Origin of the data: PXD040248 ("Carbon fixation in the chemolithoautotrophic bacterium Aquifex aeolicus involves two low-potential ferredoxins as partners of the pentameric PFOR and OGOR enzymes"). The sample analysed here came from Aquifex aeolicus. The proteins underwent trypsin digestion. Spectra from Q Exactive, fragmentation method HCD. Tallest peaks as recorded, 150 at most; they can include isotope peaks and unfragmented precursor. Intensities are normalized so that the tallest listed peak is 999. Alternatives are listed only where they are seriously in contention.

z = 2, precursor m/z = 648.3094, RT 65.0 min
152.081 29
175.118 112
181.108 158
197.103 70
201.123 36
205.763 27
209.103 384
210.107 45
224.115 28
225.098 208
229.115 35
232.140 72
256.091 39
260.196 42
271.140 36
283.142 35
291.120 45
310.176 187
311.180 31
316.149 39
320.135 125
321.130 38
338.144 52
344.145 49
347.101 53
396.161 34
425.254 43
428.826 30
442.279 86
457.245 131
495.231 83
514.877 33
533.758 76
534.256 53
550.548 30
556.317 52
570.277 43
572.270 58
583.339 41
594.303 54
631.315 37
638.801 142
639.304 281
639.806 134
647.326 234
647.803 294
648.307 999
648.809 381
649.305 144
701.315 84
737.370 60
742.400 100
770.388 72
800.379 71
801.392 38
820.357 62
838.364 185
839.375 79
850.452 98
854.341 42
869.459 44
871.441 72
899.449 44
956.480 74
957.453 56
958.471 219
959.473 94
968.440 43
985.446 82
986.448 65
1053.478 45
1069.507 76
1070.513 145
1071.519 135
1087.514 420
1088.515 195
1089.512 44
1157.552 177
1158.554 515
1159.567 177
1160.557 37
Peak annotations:
175.118: y1+
181.108: a2+
209.103: b2+
210.107: b2+ 13C
232.140: y2+
320.135: b3-H2O+
338.144: b3+
425.254: y4-NH3+
442.279: y4+
556.317: y5+
639.304: precursor-H2O++
639.806: precursor-H2O++ 13C
648.307: precursor++
648.809: precursor++ 13C
649.305: precursor++ 13C2
742.400: y6+
854.341: b7+
871.441: y7+
958.471: y8+
959.473: y8+ 13C
1069.507: y9-H2O+
1087.514: y9+
1088.515: y9+ 13C
1089.512: y9+ 13C2
1158.554: y10+
1159.567: y10+ 13C
Match: HAESEWNPIGR (very strong)
Formula: C56H82N18O18 | Theoretical neutral mass: 1294.6054 Da | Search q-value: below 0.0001 | Protein: Phosphoglycerate mutase (pgmA, O67797) | Position in protein: 9-19 | Species: Aquifex aeolicus | Stretches of unproven order: P8-I9